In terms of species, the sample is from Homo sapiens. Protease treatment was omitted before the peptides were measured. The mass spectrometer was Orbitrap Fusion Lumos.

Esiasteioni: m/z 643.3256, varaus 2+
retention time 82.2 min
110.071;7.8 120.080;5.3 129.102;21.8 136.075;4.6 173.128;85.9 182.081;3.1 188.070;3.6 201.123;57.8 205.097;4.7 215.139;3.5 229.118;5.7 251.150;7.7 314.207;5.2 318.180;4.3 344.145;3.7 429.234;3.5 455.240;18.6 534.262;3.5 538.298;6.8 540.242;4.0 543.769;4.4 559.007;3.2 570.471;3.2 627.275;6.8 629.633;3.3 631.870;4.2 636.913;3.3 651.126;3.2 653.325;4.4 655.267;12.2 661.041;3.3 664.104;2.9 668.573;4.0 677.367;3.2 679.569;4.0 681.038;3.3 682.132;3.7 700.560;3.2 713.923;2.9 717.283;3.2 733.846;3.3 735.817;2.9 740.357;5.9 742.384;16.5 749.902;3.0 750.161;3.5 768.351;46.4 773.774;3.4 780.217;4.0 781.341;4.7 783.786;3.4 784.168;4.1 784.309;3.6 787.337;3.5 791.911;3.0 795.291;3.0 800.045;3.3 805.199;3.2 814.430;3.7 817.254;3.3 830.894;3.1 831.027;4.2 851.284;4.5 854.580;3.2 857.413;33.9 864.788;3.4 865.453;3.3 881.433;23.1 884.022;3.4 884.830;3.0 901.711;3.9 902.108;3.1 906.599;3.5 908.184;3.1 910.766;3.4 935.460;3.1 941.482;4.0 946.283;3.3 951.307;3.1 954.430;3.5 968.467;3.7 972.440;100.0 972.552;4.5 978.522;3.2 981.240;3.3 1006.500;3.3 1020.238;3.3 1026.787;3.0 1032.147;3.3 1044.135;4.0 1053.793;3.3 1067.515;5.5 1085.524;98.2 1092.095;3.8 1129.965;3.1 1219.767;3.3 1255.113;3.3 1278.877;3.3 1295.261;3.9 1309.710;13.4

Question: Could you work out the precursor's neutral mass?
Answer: Neutral mass: 1284.637 Da; formula: (m/z − 1.00728) × 2.

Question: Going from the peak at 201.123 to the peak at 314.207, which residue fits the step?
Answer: The difference is 113.084, which corresponds to leucine or isoleucine (L/I), residue mass 113.084.

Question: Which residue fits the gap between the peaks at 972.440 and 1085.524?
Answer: Spacing 113.084 -> leucine or isoleucine (L/I), residue mass 113.084.

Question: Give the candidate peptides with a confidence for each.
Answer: SLLDDSSLHLW (confident)

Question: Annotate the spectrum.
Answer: y8 (972.44), y9 (1085.52), a2 (173.13), b2 (201.12), y7 (857.41), y3 (455.24), y6 (742.38), imm. H (110.07), int(LH) (251.15), int(LD) (229.12), y9-H2O (1067.52), b3 (314.21), y1 (205.10), y2 (318.18), int(LDD) (344.15), b9 (968.47), y8-H2O (954.43), b4 (429.23), y9-H2O²⁺ (534.26)

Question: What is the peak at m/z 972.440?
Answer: m/z 972.440 is y8: the last 8 residues (DDSSLHLW), charge 1+.